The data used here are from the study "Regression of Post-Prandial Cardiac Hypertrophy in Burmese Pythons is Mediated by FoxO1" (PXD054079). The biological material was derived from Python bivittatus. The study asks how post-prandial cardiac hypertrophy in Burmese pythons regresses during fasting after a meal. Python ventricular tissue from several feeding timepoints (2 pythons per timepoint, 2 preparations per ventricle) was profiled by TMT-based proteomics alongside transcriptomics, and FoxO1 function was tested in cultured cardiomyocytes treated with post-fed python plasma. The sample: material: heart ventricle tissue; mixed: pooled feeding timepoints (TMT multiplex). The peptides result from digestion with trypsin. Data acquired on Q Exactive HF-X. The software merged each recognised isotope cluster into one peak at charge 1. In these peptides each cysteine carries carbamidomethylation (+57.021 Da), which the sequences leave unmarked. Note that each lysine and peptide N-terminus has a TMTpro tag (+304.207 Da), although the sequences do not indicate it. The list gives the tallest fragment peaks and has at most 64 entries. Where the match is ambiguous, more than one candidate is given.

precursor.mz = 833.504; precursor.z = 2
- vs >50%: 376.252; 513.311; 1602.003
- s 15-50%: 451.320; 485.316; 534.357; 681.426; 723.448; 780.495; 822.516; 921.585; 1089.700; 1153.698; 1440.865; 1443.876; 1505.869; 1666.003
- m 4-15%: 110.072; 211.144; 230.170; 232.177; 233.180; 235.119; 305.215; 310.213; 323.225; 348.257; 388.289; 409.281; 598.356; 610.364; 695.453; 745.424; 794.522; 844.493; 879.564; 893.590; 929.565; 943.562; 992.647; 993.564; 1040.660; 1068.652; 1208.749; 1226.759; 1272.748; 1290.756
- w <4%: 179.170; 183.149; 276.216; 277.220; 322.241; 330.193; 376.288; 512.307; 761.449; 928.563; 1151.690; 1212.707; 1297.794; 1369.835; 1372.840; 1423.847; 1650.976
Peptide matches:
1. AHPIVVFM[+15.9949]K | 99%
PTMs: oxidation on M8
Elemental formula: C66[13C]14H130N14[15N]4O17S
Calculated monoisotopic mass: 1664.9933 Da
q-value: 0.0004
Source protein: Glutaredoxin-related protein 5, mitochondrial (GLRX5, A0A9F2NVI1)
Location: 52-60
Taxon: Python bivittatus
Order not shown by the fragments: none
Annotated peaks: y_1+ (451.32); y_2+ (598.36); y_3+ (745.42); y_4+ (844.49); y_5+ (943.56); y_7+ (1153.70); y_8+ (1290.76); b_1+ (376.25); b_2+ (513.31); b_3+ (610.36); b_4+ (723.45); b_5+ (822.52); b_6+ (921.59); b_7+ (1068.65); y_2-CH4SO+ (534.36); y_3-CH4SO+ (681.43); y_4-CH4SO+ (780.50); y_5-CH4SO+ (879.56); y_6-CH4SO+ (992.65); y_7-CH4SO+ (1089.70); y_8-CH4SO+ (1226.76); b_8-CH4SO+ (1151.69); a_1+ (348.26); a_2+ (485.32); a_4+ (695.45); a_5+ (794.52); a_6+ (893.59); a_7+ (1040.66); precursor+ (1666.00); int PIV (310.21); int PIVV (409.28); imm. H (110.07); intact tag (305.22)